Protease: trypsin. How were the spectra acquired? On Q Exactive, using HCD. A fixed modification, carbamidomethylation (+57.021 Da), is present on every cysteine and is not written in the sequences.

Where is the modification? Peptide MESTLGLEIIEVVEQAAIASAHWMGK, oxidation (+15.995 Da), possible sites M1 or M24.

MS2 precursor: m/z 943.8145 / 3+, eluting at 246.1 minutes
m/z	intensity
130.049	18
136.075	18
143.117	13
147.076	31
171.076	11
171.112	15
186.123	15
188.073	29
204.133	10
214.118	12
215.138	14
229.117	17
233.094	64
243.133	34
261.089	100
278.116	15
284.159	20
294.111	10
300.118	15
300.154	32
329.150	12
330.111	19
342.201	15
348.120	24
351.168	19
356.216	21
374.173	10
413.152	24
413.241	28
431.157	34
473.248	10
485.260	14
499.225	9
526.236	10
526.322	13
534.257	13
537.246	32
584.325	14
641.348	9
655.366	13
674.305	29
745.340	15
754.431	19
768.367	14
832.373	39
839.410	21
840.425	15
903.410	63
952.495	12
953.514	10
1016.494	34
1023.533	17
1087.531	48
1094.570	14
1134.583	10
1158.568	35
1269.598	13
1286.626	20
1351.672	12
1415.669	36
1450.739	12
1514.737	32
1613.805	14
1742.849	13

Site = M24; peptide = MESTLGLEIIEVVEQAAIASAHWM[Oxidation]GK. The ion evidence from b2 at 261.089, y8 at 903.410 and y10 at 1087.531 matches a modified M24 and not a modification on M1.

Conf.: near certain
Interpreted peaks:
143.117,internal-LG-28
171.112,internal-LG
186.123,y2-18
204.133,y2
215.138,internal-TL
229.117,internal-EV
233.094,a2
243.133,internal-LE
261.089,b2
300.154,internal-GLE
330.111,b3-18
342.201,internal-IEV
348.120,b3
351.168,y3
356.216,internal-LEI
431.157,b4-18
473.248,y4-64
485.260,internal-EIIE
537.246,y4
674.305,y5
745.340,y6
832.373,y7
839.410,y8-64
903.410,y8
952.495,y9-64
1016.494,y9
1023.533,y10-64
1087.531,y10
1094.570,y11-64
1134.583,y21(2+)
1158.568,y11
1269.598,y12-17
1286.626,y12
1351.672,y13-64
1415.669,y13
1450.739,y14-64
1514.737,y14
1613.805,y15
1742.849,y16